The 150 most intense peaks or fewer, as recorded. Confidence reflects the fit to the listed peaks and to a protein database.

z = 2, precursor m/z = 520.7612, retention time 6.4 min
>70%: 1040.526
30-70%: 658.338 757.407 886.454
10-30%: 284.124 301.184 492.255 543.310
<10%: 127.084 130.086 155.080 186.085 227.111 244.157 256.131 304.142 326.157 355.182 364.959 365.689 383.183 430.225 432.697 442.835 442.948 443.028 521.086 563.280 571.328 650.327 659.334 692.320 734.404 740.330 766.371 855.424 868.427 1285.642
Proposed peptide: GPEVDLEGPK [45%] or GPEVDIEGPK [45%]
Observed mass: 1039.508 Da
Annotated peaks for the leading candidate: a2 = 127.08, y1-NH3 = 130.09, b2 = 155.08, a3 = 256.13, b3 = 284.12, y3 = 301.18, y4 = 430.23, y9 2+ = 492.26, y5 = 543.31, y6 = 658.34, b7 = 740.33, y7 = 757.41, y8-H2O = 868.43, y8 = 886.45, prec = 1040.53

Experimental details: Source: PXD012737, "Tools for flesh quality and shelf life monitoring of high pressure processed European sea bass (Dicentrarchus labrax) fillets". Source species: Dicentrarchus labrax. Sample conditions: run type: pooled QC. Enzyme used for proteolysis: trypsin. Data were collected on TripleTOF 5600.